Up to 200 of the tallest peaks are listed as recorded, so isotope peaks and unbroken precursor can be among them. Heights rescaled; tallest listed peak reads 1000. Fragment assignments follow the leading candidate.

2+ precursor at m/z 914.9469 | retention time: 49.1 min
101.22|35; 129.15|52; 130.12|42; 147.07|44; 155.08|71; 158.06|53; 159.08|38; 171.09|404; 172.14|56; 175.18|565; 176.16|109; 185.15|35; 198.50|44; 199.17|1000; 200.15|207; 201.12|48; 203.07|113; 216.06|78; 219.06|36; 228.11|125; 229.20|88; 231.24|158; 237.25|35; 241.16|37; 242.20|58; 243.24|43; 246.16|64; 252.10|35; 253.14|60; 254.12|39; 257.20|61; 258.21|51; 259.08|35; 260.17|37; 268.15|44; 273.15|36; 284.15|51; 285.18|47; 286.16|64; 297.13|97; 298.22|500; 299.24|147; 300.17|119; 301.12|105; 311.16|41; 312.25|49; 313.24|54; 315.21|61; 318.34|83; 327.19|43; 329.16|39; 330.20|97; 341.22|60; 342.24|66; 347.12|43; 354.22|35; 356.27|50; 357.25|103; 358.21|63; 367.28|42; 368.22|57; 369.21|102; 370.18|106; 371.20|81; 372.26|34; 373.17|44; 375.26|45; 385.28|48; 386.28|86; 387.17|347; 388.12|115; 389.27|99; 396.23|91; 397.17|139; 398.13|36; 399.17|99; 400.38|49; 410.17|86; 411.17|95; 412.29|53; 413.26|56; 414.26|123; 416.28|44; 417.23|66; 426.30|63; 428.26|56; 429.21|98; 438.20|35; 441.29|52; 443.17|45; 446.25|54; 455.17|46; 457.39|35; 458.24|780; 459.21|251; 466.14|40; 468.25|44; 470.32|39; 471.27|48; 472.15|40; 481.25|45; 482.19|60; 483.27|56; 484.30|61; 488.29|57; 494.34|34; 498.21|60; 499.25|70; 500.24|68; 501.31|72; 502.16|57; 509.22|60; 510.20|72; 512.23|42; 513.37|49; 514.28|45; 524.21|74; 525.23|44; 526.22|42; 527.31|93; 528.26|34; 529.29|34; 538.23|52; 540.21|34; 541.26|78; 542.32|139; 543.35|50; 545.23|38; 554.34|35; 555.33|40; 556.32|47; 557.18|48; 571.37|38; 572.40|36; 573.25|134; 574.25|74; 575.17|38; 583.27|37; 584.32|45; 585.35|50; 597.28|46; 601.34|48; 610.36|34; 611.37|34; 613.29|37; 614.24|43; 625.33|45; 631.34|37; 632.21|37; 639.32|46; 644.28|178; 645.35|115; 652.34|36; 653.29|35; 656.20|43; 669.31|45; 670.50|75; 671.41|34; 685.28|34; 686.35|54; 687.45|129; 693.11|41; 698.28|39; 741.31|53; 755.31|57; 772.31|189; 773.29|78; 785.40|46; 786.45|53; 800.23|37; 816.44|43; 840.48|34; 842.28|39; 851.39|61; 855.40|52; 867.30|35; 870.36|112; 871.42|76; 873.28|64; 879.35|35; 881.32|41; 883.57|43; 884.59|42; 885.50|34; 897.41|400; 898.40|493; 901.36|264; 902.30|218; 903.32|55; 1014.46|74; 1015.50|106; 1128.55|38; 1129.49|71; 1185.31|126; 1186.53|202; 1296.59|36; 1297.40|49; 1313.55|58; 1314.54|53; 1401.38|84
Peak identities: 175.18 (y1 +R); 387.17 (y3 +PD); 458.24 (y4 +A); 573.25 (y5 +D); 772.31 (y7 +QA); 901.36 (y8 +E); 1014.46 (y9 +I); 1128.55 (y10 +N); 1313.55 (y12 +QG); 199.17 (b2 +VV); 298.22 (b3 +V); 429.21 (b4 +M); 158.06 (y1-NH3); 273.15 (y2-NH3); 369.21 (y3-H2O); 370.18 (y3-NH3); 755.31 (y7-NH3); 1296.59 (y12-NH3); 411.17 (b4-H2O); 498.21 (b5-H2O); 171.09 (a2); 488.29 (a5); 644.28 (y6 or b6); 388.12 (y3 isotope); 459.21 (y4 isotope); 773.29 (y7 isotope); 1314.54 (y12 isotope)
Possible sequences:
* VVVMSQGNIEQADAPDR, 0.99
PTMs: none; Elemental formula: C75H125N23O28S; Calculated monoisotopic mass: 1827.8785 Da; Error: +0.4 ppm; Share of listed intensity explained: 34%; Cleavages seen: 12 of 16; Precursor neutral mass: 1827.879 Da

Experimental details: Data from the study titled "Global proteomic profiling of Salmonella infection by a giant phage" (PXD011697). Sample from Salmonella phage SPN3US. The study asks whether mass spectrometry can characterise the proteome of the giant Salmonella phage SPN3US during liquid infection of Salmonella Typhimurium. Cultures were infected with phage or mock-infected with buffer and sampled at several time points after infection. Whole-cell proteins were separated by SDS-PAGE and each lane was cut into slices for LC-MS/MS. Digestion protease: trypsin. The spectra were recorded on Orbitrap Fusion Lumos. Fragment masses are of low resolution, good to about 0.5 m/z.